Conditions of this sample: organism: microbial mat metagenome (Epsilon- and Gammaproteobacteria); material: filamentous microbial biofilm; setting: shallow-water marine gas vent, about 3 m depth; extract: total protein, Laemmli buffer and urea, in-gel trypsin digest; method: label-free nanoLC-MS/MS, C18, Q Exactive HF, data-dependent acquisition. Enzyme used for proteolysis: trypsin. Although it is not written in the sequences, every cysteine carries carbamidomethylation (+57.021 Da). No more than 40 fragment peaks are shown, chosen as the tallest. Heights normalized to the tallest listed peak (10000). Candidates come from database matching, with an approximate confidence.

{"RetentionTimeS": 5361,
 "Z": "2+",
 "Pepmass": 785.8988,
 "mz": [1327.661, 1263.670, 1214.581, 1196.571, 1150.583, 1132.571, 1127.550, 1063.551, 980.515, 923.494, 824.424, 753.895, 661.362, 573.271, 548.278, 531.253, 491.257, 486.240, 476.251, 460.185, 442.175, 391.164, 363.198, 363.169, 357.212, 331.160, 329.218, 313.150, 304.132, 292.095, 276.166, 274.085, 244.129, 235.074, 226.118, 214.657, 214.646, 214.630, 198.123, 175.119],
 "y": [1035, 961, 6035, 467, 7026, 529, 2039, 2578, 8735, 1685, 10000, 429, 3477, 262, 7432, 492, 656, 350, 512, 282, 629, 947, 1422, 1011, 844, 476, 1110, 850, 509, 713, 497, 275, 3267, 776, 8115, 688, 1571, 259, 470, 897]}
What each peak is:
- 824.424: y7
- 980.515: y9
- 226.118: b3-H2O
- 548.278: y5
- 1150.583: y11-CH4SO
- 1214.581: y11
- 661.362: y6
- 244.129: b3
- 1063.551: y10-CH4SO
- 1127.550: y10
- 923.494: y8
- 363.198: y3
- 329.218: a4
- 1327.661: y12
- 1263.670: y12-CH4SO
- 391.164: internal SM(ox)GV
- 175.119: y1
- 357.212: b4
- 235.074: internal SM(ox)
- 292.095: internal SM(ox)G
- 491.257: y4
- 304.132: internal M(ox)GV
- 276.166: y2
- 531.253: y5-NH3
- 1196.571: y11-H2O
- 753.895: precursor-CH4SO 2+
- 274.085: internal SM(ox)G-H2O
- 573.271: b6-H2O
Proposed peptides:
* GSVISM(ox)GVYIGQSTR [99%]
Modifications: oxidation on M6; Formula: C66H111N19O23S; Error: +0.6 ppm; Explained intensity: 91%; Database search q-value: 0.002; Neutral mass: 1569.783 Da; Cleavage: one end was not made by the enzyme; Residues the ladder does not order: G1-V3